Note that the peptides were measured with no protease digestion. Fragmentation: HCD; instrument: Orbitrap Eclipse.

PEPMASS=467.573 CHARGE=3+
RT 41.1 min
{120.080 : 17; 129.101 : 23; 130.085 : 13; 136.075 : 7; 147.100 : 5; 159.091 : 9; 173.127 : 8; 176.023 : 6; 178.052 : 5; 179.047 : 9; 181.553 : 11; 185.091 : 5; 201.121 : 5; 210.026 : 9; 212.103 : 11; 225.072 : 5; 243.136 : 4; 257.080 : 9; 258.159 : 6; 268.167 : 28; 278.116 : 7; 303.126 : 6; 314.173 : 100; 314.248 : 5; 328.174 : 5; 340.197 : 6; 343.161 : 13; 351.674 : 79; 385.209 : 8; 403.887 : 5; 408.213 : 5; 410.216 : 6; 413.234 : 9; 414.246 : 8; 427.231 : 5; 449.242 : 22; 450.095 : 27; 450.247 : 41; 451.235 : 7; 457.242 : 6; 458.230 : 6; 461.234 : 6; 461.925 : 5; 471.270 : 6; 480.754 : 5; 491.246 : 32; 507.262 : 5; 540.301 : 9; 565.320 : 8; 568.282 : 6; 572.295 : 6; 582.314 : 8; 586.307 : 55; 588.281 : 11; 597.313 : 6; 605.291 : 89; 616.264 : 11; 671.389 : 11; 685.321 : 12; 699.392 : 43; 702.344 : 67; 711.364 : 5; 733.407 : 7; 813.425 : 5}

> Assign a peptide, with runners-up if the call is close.
KWVGDLPNGRVC(cam)
Confidence in the match: high, 99%

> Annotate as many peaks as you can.
179.047 y1, 278.116 y2, 491.246 y4, 605.291 y5, 702.344 y6, 351.674 y6^2, 408.213 y7^2, 414.246 b3, 471.270 b4, 586.307 b5, 699.392 b6, 685.321 y6-NH3, 343.161 y6-NH3^2, 568.282 b5-H2O, 671.389 a6, 212.103 int. PN, 328.174 int. NGR, 385.209 int. VGDL, 159.091 Imm-W

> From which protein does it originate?
Mucin-like protein 1 (MUCL1, Q96DR8), residues 78 to 89.